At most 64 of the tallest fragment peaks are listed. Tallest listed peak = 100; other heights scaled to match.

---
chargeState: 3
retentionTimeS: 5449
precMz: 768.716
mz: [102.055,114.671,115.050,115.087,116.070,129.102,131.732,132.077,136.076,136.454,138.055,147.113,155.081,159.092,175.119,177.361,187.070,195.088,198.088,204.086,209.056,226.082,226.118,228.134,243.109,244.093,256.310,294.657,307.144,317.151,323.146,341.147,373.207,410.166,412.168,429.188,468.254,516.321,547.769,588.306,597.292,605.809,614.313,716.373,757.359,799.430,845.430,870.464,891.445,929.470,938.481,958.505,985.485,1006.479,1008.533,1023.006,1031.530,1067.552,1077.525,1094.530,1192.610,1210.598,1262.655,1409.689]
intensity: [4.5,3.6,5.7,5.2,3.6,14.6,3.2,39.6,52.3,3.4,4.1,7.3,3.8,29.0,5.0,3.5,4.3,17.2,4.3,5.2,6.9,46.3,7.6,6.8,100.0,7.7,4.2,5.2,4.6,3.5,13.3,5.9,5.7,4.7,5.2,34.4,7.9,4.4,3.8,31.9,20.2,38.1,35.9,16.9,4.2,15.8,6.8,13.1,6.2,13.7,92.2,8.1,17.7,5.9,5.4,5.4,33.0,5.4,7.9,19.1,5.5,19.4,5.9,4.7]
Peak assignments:
373.207,y4
614.313,y7 +PSG
799.430,y9 +GK
870.464,y10 +A
985.485,y11 +D
1210.598,y13 +PQ
605.809,y13²⁺
938.481,y19²⁺
1031.530,y20²⁺ +W
243.109,b2 +NQ
429.188,b3 +W
1094.530,b9
547.769,b9²⁺
1192.610,y13-H2O
597.292,y13-NH3²⁺
929.470,y19-H2O²⁺
1023.006,y20-NH3²⁺
226.082,b2-NH3
412.168,b3-NH3
1077.525,b9-NH3
1006.479,b19-NH3²⁺
155.081,internal GP
187.070,internal DA
226.118,internal PQ
244.093,internal QD
341.147,internal PQD
468.254,internal PVRD
159.092,Imm-W
Match: NQWPVRDPTPQDAGKPSGPGSI [90%]
Modified residues: none | Calculated monoisotopic mass: 2303.1295 Da | Cleavages seen: 8 of 21 | Protein match: A disintegrin and metalloproteinase with thrombospondin motifs 1 (Adamts1, P97857) | Residues: 228-249 | Precursor neutral mass: 2303.126 Da | Cleavage: one end was not made by the enzyme

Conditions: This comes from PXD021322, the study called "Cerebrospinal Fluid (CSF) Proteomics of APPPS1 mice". The sample was prepared from Mus musculus. The study explores proteome changes in the cerebrospinal fluid of APPPS1 transgenic mice, a model of β-amyloidosis, across age and disease. The aim is to relate cerebrospinal fluid protein changes to disease-state microglia signatures. 5 µL CSF denatured in urea/thiourea, reduced with DTT, alkylated with IAA, digested with LysC and trypsin, desalted on C18 StageTips; label-free 270 min nanoLC on 50 cm PepMap C18, Q Exactive top-10 DDA, two technical replicates. Sample details: material: cerebrospinal fluid; time: adult. Digested with trypsin. Acquisition: HCD on Q Exactive.